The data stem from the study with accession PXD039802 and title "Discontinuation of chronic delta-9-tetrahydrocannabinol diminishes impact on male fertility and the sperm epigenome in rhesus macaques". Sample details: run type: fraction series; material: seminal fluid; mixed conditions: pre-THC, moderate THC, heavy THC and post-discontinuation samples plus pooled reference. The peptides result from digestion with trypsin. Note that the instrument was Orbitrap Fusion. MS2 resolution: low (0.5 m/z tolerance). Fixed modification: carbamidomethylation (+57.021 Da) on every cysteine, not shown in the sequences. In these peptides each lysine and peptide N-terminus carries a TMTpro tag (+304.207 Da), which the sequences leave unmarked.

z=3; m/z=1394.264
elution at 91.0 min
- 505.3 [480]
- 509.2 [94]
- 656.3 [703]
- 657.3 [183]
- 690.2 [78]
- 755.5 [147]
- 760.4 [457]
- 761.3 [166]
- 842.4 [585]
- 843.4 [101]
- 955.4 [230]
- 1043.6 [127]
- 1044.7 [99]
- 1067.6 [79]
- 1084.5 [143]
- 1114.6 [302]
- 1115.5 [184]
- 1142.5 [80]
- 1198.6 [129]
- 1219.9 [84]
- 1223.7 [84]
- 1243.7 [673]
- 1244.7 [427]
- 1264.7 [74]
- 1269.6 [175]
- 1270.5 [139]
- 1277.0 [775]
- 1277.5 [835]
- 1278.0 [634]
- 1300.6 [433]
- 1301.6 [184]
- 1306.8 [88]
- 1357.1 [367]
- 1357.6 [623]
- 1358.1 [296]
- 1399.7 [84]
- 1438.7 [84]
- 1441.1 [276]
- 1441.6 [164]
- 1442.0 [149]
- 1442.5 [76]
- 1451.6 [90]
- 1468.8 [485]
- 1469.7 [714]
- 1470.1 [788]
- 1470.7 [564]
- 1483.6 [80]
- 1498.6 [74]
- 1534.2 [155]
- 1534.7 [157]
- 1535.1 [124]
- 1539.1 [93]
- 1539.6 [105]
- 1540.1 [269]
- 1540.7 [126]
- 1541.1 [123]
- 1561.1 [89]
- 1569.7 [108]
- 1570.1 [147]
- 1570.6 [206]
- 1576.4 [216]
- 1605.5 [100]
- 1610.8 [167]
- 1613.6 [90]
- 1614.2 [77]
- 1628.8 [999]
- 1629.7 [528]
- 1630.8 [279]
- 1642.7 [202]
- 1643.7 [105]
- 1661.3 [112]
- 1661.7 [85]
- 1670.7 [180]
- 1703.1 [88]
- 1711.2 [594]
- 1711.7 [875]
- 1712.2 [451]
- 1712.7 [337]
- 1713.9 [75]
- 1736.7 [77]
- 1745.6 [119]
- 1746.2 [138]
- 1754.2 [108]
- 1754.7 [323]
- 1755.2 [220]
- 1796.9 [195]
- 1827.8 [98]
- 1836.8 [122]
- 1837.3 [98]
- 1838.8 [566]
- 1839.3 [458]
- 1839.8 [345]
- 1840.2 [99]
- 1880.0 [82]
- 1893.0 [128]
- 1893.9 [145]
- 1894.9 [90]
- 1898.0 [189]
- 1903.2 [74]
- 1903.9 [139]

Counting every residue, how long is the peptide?
Residues: 36.

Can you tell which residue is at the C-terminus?
That is arginine (R).

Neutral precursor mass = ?
Computed: 4179.770 Da. Method: (m/z − 1.00728) × 3.

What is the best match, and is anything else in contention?
AEPGTPGEAEGPACPATCACSYDEEANELSVFCSSR 99%

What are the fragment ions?
509.2 → y4
656.3 → y5
842.4 → y7
955.4 → y8
1084.5 → y9
1198.6 → y10
1269.6 → y11
1642.7 → y14
1142.5 → y19^2
1277.5 → y22^2
1357.1 → y23^2
1441.1 → y25^2
1469.7 → y26^2
1534.2 → y27^2
1570.1 → y28^2
1711.2 → y31^2
1838.8 → y34^2
1903.2 → y35^2
505.3 → b2
760.4 → b5
1043.6 → b8
1114.6 → b9
1243.7 → b10
1300.6 → b11
1468.8 → b13
1628.8 → b14
1796.9 → b16
1898.0 → b17
1613.6 → b28^2
1836.8 → b32^2
1067.6 → y9-17
1610.8 → b14-18
1540.1 → b27-18^2
1661.3 → b29-18^2
1827.8 → b32-18^2
657.3 → y5 iso1
761.3 → b5 iso1
843.4 → y7 iso1
1044.7 → b8 iso1
1115.5 → b9 iso1
1244.7 → b10 iso1
1270.5 → y11 iso1
1301.6 → b11 iso1
1629.7 → b14 iso1
1643.7 → y14 iso1

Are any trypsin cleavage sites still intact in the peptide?
No, none.

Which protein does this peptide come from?
Insulin-like growth factor-binding protein complex acid labile subunit (EGK_12354, G7NQT2), residues 85 to 120 (shared; other genes: 1).

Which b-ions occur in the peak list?
b2, b5, b8, b9, b10, b11, b13, b14, b16, b17, b28 and b32.